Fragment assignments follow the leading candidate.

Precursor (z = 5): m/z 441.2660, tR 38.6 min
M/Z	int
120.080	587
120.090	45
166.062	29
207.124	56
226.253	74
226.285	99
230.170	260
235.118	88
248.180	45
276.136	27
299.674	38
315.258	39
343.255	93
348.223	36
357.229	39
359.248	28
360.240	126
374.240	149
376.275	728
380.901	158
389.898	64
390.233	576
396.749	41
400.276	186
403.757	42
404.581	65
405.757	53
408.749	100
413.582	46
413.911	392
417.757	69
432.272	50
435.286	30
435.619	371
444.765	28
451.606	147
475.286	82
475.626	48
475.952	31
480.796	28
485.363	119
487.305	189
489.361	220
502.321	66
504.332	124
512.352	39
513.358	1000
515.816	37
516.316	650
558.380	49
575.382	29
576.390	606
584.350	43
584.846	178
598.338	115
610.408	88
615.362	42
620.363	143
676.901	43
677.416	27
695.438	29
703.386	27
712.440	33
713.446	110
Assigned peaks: Imm-F = 120.080; intact tag = 230.170; int. FQ = 276.136; y1-NH3 = 359.248; y1 = 376.275; y4 2+ = 390.233; b7 3+ = 413.911; b3 2+ = 432.272; b8 3+ = 451.606; b9 3+ = 475.286; b4 2+ = 480.796; y2-NH3 = 487.305; y2 = 504.332; b5 2+ = 516.316; b6 2+ = 584.846; y3-NH3 = 615.362; b7 2+ = 620.363; b8 2+ = 676.901
Best hit: [TMT6plex]-FK[TMT6plex]EPAHALAFQQK[TMT6plex]
Confidence in the match: 99%
Calculated monoisotopic mass: 2201.2929 Da
Mass error: +0.3 ppm
Matched intensity: 46%
From protein: RNA-binding protein 33 (RBM33, Q96EV2)
Protein positions: 1140-1152

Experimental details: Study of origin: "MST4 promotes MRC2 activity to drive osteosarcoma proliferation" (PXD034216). The biological material was derived from Homo sapiens. Conditions of this sample: strain: SaOS-2; material: osteosarcoma cells; tmt mix: MST4 overexpression and empty vector control, three replicates each. Digest: trypsin. For these measurements the instrument was Orbitrap Fusion and fragmentation was done by HCD.